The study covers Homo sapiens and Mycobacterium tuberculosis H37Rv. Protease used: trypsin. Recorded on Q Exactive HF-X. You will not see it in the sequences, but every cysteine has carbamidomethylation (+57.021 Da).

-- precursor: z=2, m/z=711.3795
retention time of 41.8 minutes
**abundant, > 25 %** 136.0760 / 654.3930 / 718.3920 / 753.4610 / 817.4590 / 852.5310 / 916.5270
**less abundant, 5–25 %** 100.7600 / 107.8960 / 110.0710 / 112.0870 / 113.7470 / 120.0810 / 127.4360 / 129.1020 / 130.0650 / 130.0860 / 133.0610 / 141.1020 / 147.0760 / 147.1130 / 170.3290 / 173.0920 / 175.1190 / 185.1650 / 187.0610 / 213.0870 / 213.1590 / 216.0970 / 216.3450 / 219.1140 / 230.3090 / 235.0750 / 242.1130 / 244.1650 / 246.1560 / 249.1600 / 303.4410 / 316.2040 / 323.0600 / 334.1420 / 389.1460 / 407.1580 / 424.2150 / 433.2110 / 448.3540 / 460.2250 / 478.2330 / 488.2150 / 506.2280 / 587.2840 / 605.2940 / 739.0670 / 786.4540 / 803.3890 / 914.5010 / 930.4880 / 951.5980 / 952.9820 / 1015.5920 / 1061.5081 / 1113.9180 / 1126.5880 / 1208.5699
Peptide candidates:
- ATSM(+15.99)VVVPVM(+15.99)LSR, confident, 99%
Calculated mass: 1420.7418 Da
Share of listed intensity explained: 53%
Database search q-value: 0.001
Observed mass: 1420.744 Da
Peaks accounted for: 175.1190 is y1 +R | 718.3920 is y6 | 817.4590 is y7 +V | 916.5270 is y8 +V | 1015.5920 is y9 +V | 173.0920 is b2 +AT | 407.1580 is b4 +SM(+15.99) | 506.2280 is b5 +V | 605.2940 is b6 +V | 654.3930 is y6-64 | 753.4610 is y7-64 | 852.5310 is y8-64 | 951.5980 is y9-64 | 242.1130 is b3-18 | 389.1460 is b4-18 | 488.2150 is b5-18 | 587.2840 is b6-18 | 478.2330 is a5 | 334.1420 is int. SM(+15.99)V | 433.2110 is int. SM(+15.99)VV | 112.0870 is immonium R-17